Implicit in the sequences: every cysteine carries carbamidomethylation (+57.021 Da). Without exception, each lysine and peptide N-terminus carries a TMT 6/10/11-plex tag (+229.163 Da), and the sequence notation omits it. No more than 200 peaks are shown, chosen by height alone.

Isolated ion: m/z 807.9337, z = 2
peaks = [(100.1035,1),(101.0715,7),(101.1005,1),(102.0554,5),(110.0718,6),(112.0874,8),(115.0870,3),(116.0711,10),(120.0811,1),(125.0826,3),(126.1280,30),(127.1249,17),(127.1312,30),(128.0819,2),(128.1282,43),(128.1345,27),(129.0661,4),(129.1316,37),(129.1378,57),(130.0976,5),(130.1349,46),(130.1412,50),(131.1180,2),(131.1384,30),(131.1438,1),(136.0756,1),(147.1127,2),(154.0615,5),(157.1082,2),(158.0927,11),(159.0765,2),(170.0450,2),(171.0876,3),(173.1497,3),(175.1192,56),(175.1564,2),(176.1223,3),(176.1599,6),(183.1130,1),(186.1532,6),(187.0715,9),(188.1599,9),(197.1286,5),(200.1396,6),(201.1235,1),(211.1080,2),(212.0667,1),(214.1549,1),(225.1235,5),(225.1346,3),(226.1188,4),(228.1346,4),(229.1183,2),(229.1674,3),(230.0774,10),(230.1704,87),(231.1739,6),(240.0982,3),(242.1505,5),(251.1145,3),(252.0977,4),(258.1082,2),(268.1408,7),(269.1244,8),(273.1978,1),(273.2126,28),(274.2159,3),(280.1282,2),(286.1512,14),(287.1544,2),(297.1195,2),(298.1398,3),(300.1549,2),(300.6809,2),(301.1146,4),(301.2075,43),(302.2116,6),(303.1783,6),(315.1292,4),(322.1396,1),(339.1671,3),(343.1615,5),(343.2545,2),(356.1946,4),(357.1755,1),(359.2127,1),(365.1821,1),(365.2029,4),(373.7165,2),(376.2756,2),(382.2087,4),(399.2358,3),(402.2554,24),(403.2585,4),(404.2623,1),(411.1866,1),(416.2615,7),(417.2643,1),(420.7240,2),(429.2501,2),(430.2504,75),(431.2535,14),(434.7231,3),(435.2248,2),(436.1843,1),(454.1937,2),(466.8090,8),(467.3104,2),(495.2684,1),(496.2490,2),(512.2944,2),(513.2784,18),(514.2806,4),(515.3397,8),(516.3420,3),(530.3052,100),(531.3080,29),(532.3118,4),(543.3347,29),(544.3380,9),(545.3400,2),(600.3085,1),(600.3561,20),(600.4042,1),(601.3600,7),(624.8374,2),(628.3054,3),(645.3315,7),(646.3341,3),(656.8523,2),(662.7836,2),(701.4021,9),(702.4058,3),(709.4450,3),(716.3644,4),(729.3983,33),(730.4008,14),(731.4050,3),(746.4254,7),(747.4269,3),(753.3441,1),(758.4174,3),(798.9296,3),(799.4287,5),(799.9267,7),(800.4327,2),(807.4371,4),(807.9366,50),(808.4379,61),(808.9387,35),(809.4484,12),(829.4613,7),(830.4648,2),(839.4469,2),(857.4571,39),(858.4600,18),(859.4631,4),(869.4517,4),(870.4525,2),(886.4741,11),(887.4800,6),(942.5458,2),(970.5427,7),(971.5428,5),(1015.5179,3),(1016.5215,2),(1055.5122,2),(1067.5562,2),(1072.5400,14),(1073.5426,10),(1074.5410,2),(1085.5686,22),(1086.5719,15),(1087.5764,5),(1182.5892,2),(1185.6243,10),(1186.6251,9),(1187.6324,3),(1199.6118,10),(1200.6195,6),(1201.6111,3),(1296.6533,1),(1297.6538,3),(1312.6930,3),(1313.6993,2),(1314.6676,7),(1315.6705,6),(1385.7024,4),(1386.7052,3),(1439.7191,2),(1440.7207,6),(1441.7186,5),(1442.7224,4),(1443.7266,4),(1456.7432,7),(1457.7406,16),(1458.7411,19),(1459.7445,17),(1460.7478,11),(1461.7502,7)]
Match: AELGEQIDNLQR
Assignment confidence: 99%
Modifications: only the fixed ones | Formula: C65[13C]4H116N19[15N]O24 | Precursor mass error: -2.9 ppm | Share of listed intensity explained: 82% | Backbone bonds with an ion: 11 of 11 | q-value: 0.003 | Precursor neutral mass: 1613.853 Da | Order not shown by the fragments: none
Fragment ions:
530.3052  y4
230.1704  tag ion
430.2504  b2
808.4379  precursor++ isotope
129.1378  tag reporter
175.1192  y1
130.1412  tag reporter
807.9366  precursor++
130.1349  tag reporter
301.2075  b1
128.1282  tag reporter
857.4571  b6
129.1316  tag reporter
808.9387  precursor++ 2nd isotope
729.3983  b5
131.1384  tag reporter
127.1312  tag reporter
126.1280  tag reporter
543.3347  b3
531.3080  y4 isotope
273.2126  a1
128.1345  tag reporter
402.2554  a2
1085.5686  b8
600.3561  b4
513.2784  y4-NH3
858.4600  b6 isotope
127.1249  tag reporter
1086.5719  b8 isotope
1072.5400  y9
286.1512  y2-NH3
431.2535  b2 isotope
730.4008  b5 isotope
886.4741  y7
158.0927  y1-NH3
1199.6118  b9
1073.5426  y9 isotope
1185.6243  y10
230.0774  internal-DN
544.3380  b3 isotope
701.4021  a5
1186.6251  y10 isotope
187.0715  internal-GE
515.3397  a3
112.0874  imm. R-NH3
601.3600  b4 isotope
970.5427  b7
645.3315  y5
101.0715  imm. Q
799.9267  precursor-NH3++ isotope
1314.6676  y11
829.4613  a6
416.2615  y3
303.1783  y2
231.1739  tag ion isotope
302.2116  b1 isotope
200.1396  internal-NL-CO
1315.6705  y11 isotope
887.4800  y7 isotope
1200.6195  b9 isotope
242.1505  internal-QI
343.1615  internal-IDN
102.0554  imm. E
1087.5764  b8 2nd isotope
799.4287  precursor-NH3++
971.5428  b7 isotope
859.4631  b6 2nd isotope
532.3118  y4 2nd isotope
514.2806  y4-NH3 isotope
403.2585  a2 isotope
356.1946  internal-NLQ
869.4517  y7-NH3
315.1292  internal-GEQ
228.1346  internal-NL
646.3341  y5 isotope
240.0982  internal-EQ-H2O
516.3420  a3 isotope
758.4174  y6
1015.5179  y8
176.1223  y1 isotope
1187.6324  y10 2nd isotope
798.9296  precursor-H2O++
628.3054  y5-NH3
731.4050  b5 2nd isotope
274.2159  a1 isotope
702.4058  a5 isotope
1312.6930  b10
399.2358  y3-NH3
157.1082  y1-H2O
800.4327  precursor-NH3++ 2nd isotope
830.4648  a6 isotope
942.5458  a7
258.1082  internal-EQ
1074.5410  y9 2nd isotope
839.4469  b6-H2O
1067.5562  b8-H2O
229.1183  internal-ID
300.1549  internal-ELG
870.4525  y7-NH3 isotope
287.1544  y2-NH3 isotope
1182.5892  b9-NH3
1016.5215  y8 isotope
1313.6993  b10 isotope
297.1195  internal-GEQ-H2O
512.2944  y4-H2O
159.0765  internal-GE-CO
545.3400  b3 2nd isotope
1055.5122  y9-NH3
417.2643  y3 isotope
1296.6533  y11-H2O
214.1549  internal-QI-CO
404.2623  a2 2nd isotope
357.1755  internal-QID
131.1438  tag reporter
201.1235  internal-ID-CO

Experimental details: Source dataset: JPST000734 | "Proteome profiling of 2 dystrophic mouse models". Sample: Mus musculus. The sample: strain: C57BL/6 background; material: tibialis anterior muscle; health: mixed: healthy and Duchenne muscular dystrophy models; multiplexed genotypes: wild type, mdx, mdx52 (3 mice each); fraction: IEF fraction 21. The digest was prepared with trypsin. Precursors were fragmented using HCD; instrument: Q Exactive.